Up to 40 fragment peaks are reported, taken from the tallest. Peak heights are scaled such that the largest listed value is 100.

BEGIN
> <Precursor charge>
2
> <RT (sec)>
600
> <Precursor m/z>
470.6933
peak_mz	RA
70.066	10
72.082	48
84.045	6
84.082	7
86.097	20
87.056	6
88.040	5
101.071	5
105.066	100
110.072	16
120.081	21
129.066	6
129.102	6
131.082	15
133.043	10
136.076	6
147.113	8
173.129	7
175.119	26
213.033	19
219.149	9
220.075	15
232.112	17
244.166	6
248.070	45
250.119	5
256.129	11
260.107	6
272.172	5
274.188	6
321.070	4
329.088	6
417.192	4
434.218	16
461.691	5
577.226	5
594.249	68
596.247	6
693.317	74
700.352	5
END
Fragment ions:
175.119: y1
274.188: y2
434.218: y3
594.249: y4
693.317: y5
248.070: b2
417.192: y3-NH3
577.226: y4-NH3
220.075: a2
461.691: parent-H2O++
232.112: internal C(cam)V-CO
260.107: internal C(cam)V
321.070: internal C(cam)C(cam)
72.082: imm V
133.043: imm C(cam)
Likeliest peptide: SC(cam)VC(cam)C(cam)VR
Estimated probability: 99%
Modifications: carbamidomethylation on C2, carbamidomethylation on C4 and carbamidomethylation on C5
Calculated mass: 939.3725 Da
Precursor error: -0.5 ppm
Share of listed intensity explained: 53%
Bonds covered: 5 of 6
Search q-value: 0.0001

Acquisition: Digestion was done with trypsin. The fragmentation method was HCD.